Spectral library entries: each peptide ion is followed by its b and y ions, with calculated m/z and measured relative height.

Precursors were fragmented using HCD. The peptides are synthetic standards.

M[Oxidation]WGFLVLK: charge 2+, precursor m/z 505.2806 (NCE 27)
147.113 21 y1
260.197 24 y2
334.122 18 b2
359.265 11 y3
391.143 5 b3
472.349 11 y4
538.212 4 b4
619.418 13 y5
651.296 5 b5
676.439 100 y6
750.364 7 b6
862.519 23 y7

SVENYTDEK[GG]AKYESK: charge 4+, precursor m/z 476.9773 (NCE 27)
147.113 9 y1
187.108 24 b2
234.145 22 y2
316.150 8 b3
363.187 5 y3
430.193 14 b4
438.217 3 y10+++
484.264 16 y7++
492.572 4 y11+++
526.251 12 y4
548.785 23 y8++
573.600 3 y13+++
593.257 12 b5
606.299 100 y9++
654.346 6 y5
656.823 69 y10++
725.383 6 y6
738.354 21 y11++
795.376 12 y12++

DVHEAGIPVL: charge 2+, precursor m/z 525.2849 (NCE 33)
132.102 31 y1
231.170 8 y2
328.223 41 y3
352.162 13 b3
361.677 2 b7++
410.203 15 b8++
481.204 16 b4
552.241 12 b5
609.263 68 b6
722.347 100 b7
819.400 3 b8
918.468 5 b9

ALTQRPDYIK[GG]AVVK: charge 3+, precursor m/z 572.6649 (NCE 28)
147.113 5 y1
185.128 12 b2
246.181 4 y2
286.176 2 b3
345.250 2 y3
386.258 1 y6++
416.287 3 y4
467.790 1 y7++
570.336 1 b5
573.830 1 y9++
651.880 5 y10++
658.425 8 y5
715.909 16 y11++
766.433 100 y12++
771.509 1 y6
782.416 2 b7
822.975 6 y13++
934.572 2 y7
945.479 3 b8
1058.563 1 b9
1146.652 1 y9

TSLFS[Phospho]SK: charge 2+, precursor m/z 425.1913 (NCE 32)
147.113 100 y1
189.087 66 b2
234.145 6 y2
401.143 10 y3
548.212 22 y4
748.328 7 y6

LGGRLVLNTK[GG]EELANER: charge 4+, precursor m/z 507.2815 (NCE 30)
171.113 6 b2
175.119 14 y1
228.134 5 b3
245.124 6 y4++
249.163 2 b5++
298.698 8 b6++
301.666 2 y5++
304.162 10 y2
355.240 2 b7++
384.235 7 b4
412.261 3 b8++
418.204 47 y3
432.586 1 b11+++
462.785 5 b9++
489.242 100 y4
497.319 6 b5
551.778 12 y8++
596.388 65 b6
600.331 27 y14+++
602.326 62 y5
618.002 2 b16+++
619.338 11 y15+++
638.345 23 y16+++
659.323 9 y10++
709.472 19 b7
712.896 5 b12++
715.865 3 y11++
731.368 45 y6
823.515 10 b8
860.411 60 y7
924.562 4 b9
1102.549 4 y8

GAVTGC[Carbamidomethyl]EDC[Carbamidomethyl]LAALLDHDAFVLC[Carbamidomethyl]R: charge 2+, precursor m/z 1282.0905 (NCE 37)
129.066 2 b2
175.119 24 y1
228.134 14 b3
329.182 11 b4
335.150 18 y2
386.203 4 b5
448.234 26 y3
547.302 18 y4
675.277 2 b7
679.848 2 y11++
694.370 16 y5
715.366 2 y12++
765.408 100 y6
790.304 4 b8
880.435 25 y7
950.334 2 b9
1017.493 96 y8
1132.520 29 y9
1245.604 31 y10
1358.688 23 y11
1429.726 27 y12
1500.763 24 y13
1613.847 7 y14
1773.877 3 y15
1888.904 3 y16

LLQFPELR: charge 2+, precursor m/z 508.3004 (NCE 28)
175.119 3 y1
227.175 30 b2
257.653 20 y4++
288.203 11 y2
355.234 27 b3
395.216 11 y6++
417.246 2 y3
451.758 7 y7++
502.302 4 b4
514.298 68 y4
661.367 77 y5
789.425 100 y6
902.509 9 y7

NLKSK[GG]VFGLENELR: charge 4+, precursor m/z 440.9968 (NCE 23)
175.119 24 y1
228.134 22 b2
266.148 12 y4++
288.203 49 y2
311.184 2 b7+++
330.669 4 y5++
356.229 5 b3
417.246 34 y3
443.261 5 b4
466.272 7 b7++
489.256 3 y8++
494.782 31 b8++
511.951 3 y12+++
531.289 100 y4
549.646 6 y13+++
551.324 30 b9++
615.846 15 b10++
660.331 31 y5
672.867 10 b11++
685.399 3 b5
737.388 3 b12++
784.468 6 b6
830.437 4 y7

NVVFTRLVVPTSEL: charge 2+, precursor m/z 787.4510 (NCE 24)
214.119 8 b2
261.145 1 y2
313.187 5 b3
348.177 4 y3
546.277 94 y5
645.345 22 y6
717.404 1 b6
721.904 1 b13++
830.488 2 b7
929.557 26 b8
1013.599 1 y9
1028.625 100 b9
1114.647 2 y10
1226.726 3 b11
1261.715 6 y11
1313.758 2 b12
1360.783 5 y12

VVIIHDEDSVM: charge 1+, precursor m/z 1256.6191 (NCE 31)
199.144 47 b2
312.228 100 b3
425.312 25 b4
562.371 59 b5
677.398 45 b6
806.441 33 b7
832.314 97 y7
921.468 59 b8
945.398 25 y8
1008.500 50 b9
1107.568 22 b10